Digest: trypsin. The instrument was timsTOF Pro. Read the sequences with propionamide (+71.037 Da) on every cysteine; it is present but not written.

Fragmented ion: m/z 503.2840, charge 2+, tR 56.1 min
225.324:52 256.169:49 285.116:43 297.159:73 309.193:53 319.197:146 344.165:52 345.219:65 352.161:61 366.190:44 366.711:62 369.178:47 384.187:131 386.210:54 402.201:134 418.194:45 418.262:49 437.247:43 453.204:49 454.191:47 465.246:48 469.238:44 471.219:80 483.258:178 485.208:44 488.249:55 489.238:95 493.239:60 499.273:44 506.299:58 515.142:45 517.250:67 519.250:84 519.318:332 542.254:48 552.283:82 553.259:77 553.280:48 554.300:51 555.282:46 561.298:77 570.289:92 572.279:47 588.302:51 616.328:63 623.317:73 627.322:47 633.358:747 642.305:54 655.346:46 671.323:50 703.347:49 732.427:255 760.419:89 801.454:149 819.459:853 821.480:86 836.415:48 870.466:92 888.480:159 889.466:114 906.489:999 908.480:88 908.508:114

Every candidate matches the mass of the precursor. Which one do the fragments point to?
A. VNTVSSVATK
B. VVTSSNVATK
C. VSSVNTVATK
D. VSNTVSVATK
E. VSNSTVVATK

C, which is VSSVNTVATK.

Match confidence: firm
Labelled peaks: 319.197: y3, 418.262: y4, 519.318: y5, 633.358: y6, 732.427: y7, 366.711: y7 2+, 819.459: y8, 906.489: y9, 588.302: b6, 616.328: y6-NH3, 801.454: y8-H2O, 888.480: y9-H2O, 889.466: y9-NH3, 469.238: b5-H2O, 570.289: b6-H2O, 402.201: internal SVNT